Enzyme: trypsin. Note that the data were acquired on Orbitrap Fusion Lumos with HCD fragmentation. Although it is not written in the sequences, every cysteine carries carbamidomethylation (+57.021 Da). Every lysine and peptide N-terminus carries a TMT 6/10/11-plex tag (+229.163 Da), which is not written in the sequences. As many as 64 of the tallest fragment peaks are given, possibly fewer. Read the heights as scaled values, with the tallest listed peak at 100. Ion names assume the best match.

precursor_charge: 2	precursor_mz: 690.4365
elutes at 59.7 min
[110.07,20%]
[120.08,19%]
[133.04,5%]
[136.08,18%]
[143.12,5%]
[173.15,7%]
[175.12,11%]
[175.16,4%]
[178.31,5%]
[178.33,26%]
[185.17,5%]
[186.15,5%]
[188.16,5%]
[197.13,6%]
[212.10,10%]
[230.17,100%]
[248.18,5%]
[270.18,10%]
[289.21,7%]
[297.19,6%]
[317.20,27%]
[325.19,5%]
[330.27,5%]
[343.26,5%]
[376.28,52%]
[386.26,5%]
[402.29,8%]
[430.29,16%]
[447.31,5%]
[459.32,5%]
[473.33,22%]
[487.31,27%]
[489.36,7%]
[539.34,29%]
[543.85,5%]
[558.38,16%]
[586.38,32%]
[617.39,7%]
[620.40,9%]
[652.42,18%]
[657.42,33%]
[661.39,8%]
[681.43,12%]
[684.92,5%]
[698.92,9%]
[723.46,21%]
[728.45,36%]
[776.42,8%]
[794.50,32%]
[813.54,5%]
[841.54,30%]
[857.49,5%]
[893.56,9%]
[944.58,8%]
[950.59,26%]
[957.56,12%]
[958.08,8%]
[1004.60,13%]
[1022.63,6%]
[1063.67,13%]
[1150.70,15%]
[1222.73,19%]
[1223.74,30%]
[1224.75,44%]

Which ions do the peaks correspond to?
230.17 [whole tag], 376.28 [y1], 728.45 [b6], 657.42 [b5], 794.50 [y5], 586.38 [b4], 841.54 [b7], 539.34 [y2], 317.20 [b1], 487.31 [b3], 950.59 [y7], 723.46 [y4], 652.42 [y3], 136.08 [immonium Y], 430.29 [b2], 558.38 [a4], 1004.60 [b8], 1063.67 [y8], 681.43 [precursor-H2O²⁺], 270.18 [internal LGV], 402.29 [a2], 289.21 [a1], 459.32 [a3], 813.54 [a7]

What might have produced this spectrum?
SLGVAALYK
How sure: 0.99
Runners-up: nothing close